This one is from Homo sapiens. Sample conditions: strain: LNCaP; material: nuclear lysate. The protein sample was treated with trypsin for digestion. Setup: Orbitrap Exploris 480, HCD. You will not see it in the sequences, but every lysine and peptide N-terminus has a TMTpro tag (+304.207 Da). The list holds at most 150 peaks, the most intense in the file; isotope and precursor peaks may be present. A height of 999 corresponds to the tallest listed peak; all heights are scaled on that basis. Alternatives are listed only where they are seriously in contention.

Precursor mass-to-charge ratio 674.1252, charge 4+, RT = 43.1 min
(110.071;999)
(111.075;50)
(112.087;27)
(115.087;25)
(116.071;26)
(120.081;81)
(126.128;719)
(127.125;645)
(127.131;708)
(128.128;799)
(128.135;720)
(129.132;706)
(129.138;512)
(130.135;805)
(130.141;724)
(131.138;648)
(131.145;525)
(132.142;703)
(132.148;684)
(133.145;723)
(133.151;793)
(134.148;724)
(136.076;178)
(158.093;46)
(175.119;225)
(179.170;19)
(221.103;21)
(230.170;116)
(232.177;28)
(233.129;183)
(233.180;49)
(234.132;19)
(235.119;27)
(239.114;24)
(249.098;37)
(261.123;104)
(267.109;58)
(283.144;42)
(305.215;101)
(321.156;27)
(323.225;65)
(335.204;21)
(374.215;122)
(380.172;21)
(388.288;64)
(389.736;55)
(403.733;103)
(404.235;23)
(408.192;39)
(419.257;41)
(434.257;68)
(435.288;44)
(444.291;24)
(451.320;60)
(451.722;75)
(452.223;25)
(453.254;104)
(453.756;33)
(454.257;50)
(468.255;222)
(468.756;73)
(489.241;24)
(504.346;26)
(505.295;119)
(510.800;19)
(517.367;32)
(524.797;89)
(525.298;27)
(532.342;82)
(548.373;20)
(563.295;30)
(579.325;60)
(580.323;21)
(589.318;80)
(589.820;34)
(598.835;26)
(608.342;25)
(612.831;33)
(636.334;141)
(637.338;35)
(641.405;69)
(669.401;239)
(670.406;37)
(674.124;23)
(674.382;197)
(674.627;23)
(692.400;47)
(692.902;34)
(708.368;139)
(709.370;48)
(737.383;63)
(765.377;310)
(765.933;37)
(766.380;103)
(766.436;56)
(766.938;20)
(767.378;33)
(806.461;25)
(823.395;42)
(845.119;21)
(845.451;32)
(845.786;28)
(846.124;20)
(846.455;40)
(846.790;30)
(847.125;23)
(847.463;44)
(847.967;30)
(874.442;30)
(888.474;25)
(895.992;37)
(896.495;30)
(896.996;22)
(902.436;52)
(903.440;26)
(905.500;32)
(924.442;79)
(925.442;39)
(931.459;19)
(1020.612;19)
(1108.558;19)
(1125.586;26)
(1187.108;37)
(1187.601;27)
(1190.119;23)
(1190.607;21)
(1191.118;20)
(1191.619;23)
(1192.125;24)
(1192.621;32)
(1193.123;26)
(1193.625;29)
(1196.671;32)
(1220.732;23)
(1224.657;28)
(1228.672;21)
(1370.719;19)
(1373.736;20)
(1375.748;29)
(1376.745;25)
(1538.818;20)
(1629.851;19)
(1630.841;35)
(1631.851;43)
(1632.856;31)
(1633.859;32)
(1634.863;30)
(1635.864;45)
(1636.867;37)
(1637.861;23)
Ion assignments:
| m/z | ion |
|---|---|
| 175.119 | y1 +R |
| 579.325 | y5 |
| 708.368 | y6 +E |
| 823.395 | y7 +D |
| 924.442 | y8 +T |
| 905.500 | b5 |
| 453.254 | b5++ |
| 1125.586 | b7 +YG |
| 563.295 | b7++ |
| 1224.657 | b8 +V |
| 612.831 | b8++ |
| 158.093 | y1-NH3 |
| 321.156 | y2-NH3 |
| 888.474 | b5-NH3 |
| 1108.558 | b7-NH3 |
| 674.124 | precursor++++ |
| 112.087 | imm R-NH3 |
| 136.076 | imm Y |
| 305.215 | whole tag |
| 126.128 | reporter ion |
| 127.125 | reporter ion |
| 127.131 | reporter ion |
| 128.128 | reporter ion |
| 128.135 | reporter ion |
| 129.132 | reporter ion |
| 129.138 | reporter ion |
| 130.135 | reporter ion |
| 130.141 | reporter ion |
| 131.138 | reporter ion |
| 131.145 | reporter ion |
| 132.142 | reporter ion |
| 132.148 | reporter ion |
| 133.145 | reporter ion |
| 133.151 | reporter ion |
| 134.148 | reporter ion |
| 453.756 | b5++ M+1 |
| 580.323 | y5 M+1 |
| 709.370 | y6 M+1 |
| 925.442 | y8 M+1 |
Leading candidate: RLSEDYGVLKTDEGIAYR (high, 90%)
Mods: only the fixed ones; Elemental formula: C107[13C]14H195N27[15N]4O37; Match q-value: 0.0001; Source protein: Peroxiredoxin-2 (PRDX2, P32119); Species: Homo sapiens; Order taken from the database: R1-D5, Y6-G7, L9-K10, G14-Y17